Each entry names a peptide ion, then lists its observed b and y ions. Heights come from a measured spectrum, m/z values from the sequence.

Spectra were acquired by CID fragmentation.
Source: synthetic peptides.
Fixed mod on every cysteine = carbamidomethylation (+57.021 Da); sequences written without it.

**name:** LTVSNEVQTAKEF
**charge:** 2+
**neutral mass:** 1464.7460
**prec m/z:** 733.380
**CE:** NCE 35
215.14 = 2 [b2]
295.13 = 11 [y2]
401.24 = 4 [b4]
411.72 = 2 [y7^2]
423.22 = 57 [y3]
476.24 = 2 [y8^2]
494.26 = 22 [y4]
515.28 = 5 [b5]
576.78 = 11 [y10^2]
586.32 = 11 [b11^2]
595.31 = 58 [y5]
626.31 = 37 [y11^2]
644.33 = 10 [b6]
650.84 = 100 [b12^2]
676.84 = 6 [y12^2]
723.37 = 23 [y6]
743.39 = 8 [b7]
822.44 = 28 [y7]
871.45 = 22 [b8]
951.48 = 11 [y8]
972.50 = 12 [b9]
1043.54 = 40 [b10]
1065.52 = 18 [y9]
1152.55 = 41 [y10]
1171.63 = 45 [b11]
1251.62 = 16 [y11]
1300.67 = 6 [b12]
1352.67 = 1 [y12]
//

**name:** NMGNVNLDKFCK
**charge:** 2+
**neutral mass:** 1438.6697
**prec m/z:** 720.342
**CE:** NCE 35
246.09 = 10 [b2]
303.11 = 8 [b3]
307.14 = 17 [y2]
417.16 = 12 [b4]
454.21 = 28 [y3]
462.73 = 2 [y7^2]
512.27 = 3 [y8^2]
516.22 = 23 [b5]
567.27 = 3 [b10^2]
569.29 = 9 [y9^2]
582.31 = 56 [y4]
597.80 = 100 [y10^2]
630.27 = 7 [b6]
647.29 = 5 [b11^2]
663.32 = 27 [y11^2]
697.33 = 36 [y5]
743.35 = 6 [b7]
810.42 = 19 [y6]
858.38 = 22 [b8]
924.46 = 74 [y7]
986.47 = 7 [b9]
1023.53 = 29 [y8]
1133.54 = 15 [b10]
1137.57 = 15 [y9]
1194.59 = 45 [y10]
1293.57 = 14 [b11]
//

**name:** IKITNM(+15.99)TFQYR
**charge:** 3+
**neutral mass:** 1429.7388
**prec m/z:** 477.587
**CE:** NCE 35
242.19 = 9 [b2]
307.16 = 4 [y4^2]
338.18 = 8 [y2]
355.27 = 2 [b3]
357.68 = 2 [y5^2]
359.20 = 7 [b6^2]
409.73 = 7 [b7^2]
431.20 = 6 [y6^2]
456.32 = 13 [b4]
466.24 = 100 [y3]
488.22 = 5 [y7^2]
538.75 = 5 [y8^2]
547.29 = 4 [b9^2]
570.36 = 2 [b5]
595.29 = 12 [y9^2]
613.31 = 17 [y4]
628.82 = 1 [b10^2]
659.33 = 11 [y10^2]
714.36 = 10 [y5]
717.40 = 1 [b6]
818.44 = 3 [b7]
//

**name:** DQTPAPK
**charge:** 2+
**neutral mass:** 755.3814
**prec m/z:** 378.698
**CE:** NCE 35
147.11 = 4 [y1]
244.17 = 63 [y2]
315.20 = 2 [y3]
321.18 = 2 [y6^2]
345.14 = 15 [b3]
412.26 = 35 [y4]
513.30 = 100 [y5]
610.28 = 2 [b6]
//

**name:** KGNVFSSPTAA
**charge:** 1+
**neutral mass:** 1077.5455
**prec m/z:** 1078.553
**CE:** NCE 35
359.19 = 6 [y4]
399.24 = 5 [b4]
546.30 = 18 [b5]
633.34 = 22 [b6]
680.33 = 3 [y7]
720.37 = 83 [b7]
779.39 = 4 [y8]
817.42 = 9 [b8]
893.44 = 3 [y9]
918.47 = 21 [b9]
950.46 = 6 [y10]
989.51 = 100 [b10]
//

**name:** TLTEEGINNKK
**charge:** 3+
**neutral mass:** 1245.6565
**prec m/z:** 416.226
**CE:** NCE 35
215.14 = 14 [b2]
275.21 = 5 [y2]
337.20 = 3 [y6^2]
401.72 = 2 [y7^2]
466.25 = 4 [y8^2]
516.77 = 100 [y9^2]
573.31 = 4 [y10^2]
//

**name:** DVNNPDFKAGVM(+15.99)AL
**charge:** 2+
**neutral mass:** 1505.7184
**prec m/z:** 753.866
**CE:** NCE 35
329.15 = 4 [b3]
350.17 = 21 [y3]
426.74 = 1 [y8^2]
443.19 = 27 [b4]
449.24 = 3 [y4]
506.26 = 7 [y5]
532.78 = 5 [y10^2]
540.24 = 3 [b5]
577.30 = 16 [y6]
579.28 = 3 [b11^2]
589.80 = 5 [y11^2]
646.82 = 32 [y12^2]
652.80 = 51 [b12^2]
655.27 = 5 [b6]
688.32 = 75 [b13^2]
696.35 = 4 [y13^2]
705.40 = 27 [y7]
802.34 = 15 [b7]
852.46 = 12 [y8]
930.43 = 11 [b8]
967.49 = 8 [y9]
1001.47 = 20 [b9]
1058.49 = 7 [b10]
1064.54 = 100 [y10]
1157.56 = 38 [b11]
1178.59 = 12 [y11]
1292.63 = 2 [y12]
1304.59 = 3 [b12]
//

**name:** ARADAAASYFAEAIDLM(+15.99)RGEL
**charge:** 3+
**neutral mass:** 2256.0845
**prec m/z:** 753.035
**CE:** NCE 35
243.13 = 5 [b5^2]
318.17 = 3 [y3]
474.27 = 16 [y4]
512.75 = 8 [b10^2]
517.27 = 3 [y9^2]
548.26 = 5 [b11^2]
612.79 = 30 [b12^2]
617.31 = 3 [y11^2]
621.30 = 16 [y5]
627.32 = 3 [b7]
648.30 = 100 [b13^2]
690.85 = 19 [y12^2]
704.85 = 43 [b14^2]
714.35 = 11 [b8]
734.39 = 14 [y6]
762.36 = 22 [b15^2]
772.38 = 11 [y13^2]
815.89 = 3 [y14^2]
818.90 = 16 [b16^2]
849.41 = 38 [y7]
851.41 = 3 [y15^2]
877.42 = 5 [b9]
886.93 = 5 [y16^2]
892.42 = 46 [b17^2]
962.50 = 24 [y8]
970.47 = 100 [b18^2]
998.98 = 65 [b19^2]
1015.48 = 3 [y19^2]
1024.48 = 5 [b10]
1033.53 = 5 [y9]
1063.50 = 57 [b20^2]
1095.52 = 3 [b11]
1162.58 = 5 [y10]
1224.56 = 3 [b12]
//

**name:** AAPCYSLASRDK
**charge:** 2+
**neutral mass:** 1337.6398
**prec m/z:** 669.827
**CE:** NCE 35
505.27 = 2 [y4]
576.31 = 3 [y5]
598.79 = 100 [y10^2]
634.31 = 3 [y11^2]
689.39 = 2 [y6]
776.43 = 4 [y7]
939.49 = 4 [y8]
1192.54 = 2 [b11]
1196.57 = 2 [y10]
//

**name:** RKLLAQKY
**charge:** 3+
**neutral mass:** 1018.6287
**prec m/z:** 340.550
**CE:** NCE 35
182.08 = 39 [y1]
199.65 = 13 [b3^2]
255.14 = 8 [y4^2]
256.19 = 29 [b4^2]
285.20 = 21 [b2]
291.71 = 6 [b5^2]
310.18 = 13 [y2]
311.68 = 10 [y5^2]
355.74 = 6 [b6^2]
368.22 = 2 [y6^2]
398.29 = 21 [b3]
419.78 = 100 [b7^2]
438.23 = 10 [y3]
509.27 = 52 [y4]
511.37 = 10 [b4]
582.41 = 6 [b5]
622.36 = 10 [y5]
710.47 = 13 [b6]
//